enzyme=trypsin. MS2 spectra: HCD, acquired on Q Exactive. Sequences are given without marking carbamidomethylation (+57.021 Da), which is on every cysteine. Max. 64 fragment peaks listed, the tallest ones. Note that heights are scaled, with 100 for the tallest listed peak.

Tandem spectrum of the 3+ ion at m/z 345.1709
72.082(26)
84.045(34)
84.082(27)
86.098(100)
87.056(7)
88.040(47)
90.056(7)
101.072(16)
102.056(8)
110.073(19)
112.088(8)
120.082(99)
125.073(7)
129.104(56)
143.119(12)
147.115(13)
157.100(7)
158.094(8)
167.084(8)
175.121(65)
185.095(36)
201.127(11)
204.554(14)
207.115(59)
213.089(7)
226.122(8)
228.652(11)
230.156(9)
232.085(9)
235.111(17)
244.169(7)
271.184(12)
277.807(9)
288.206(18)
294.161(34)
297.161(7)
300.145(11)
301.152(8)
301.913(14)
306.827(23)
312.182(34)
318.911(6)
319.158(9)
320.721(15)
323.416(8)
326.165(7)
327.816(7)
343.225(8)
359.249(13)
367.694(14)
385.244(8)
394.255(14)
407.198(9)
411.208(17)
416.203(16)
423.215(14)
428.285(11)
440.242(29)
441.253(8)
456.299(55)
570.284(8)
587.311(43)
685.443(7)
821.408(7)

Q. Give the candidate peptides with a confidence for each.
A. DPSFFQHR
Conf.: 0.99

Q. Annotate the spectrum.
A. y1 +R at 175.121 | y2 +H at 312.182 | y3 +Q at 440.242 | y4 +F at 587.311 | y4^2+ at 294.161 | y5^2+ +F at 367.694 | y6 +S at 821.408 | y6^2+ at 411.208 | y7^3+ +P at 306.827 | b2 +DP at 213.089 | y1-NH3 at 158.094 | y3-NH3 at 423.215 | y4-NH3 at 570.284 | a1 at 88.040 | a2 at 185.095 | immonium Q-NH3 at 84.045 | immonium Q at 101.072 | immonium H at 110.073 | immonium R-NH3 at 112.088 | immonium F at 120.082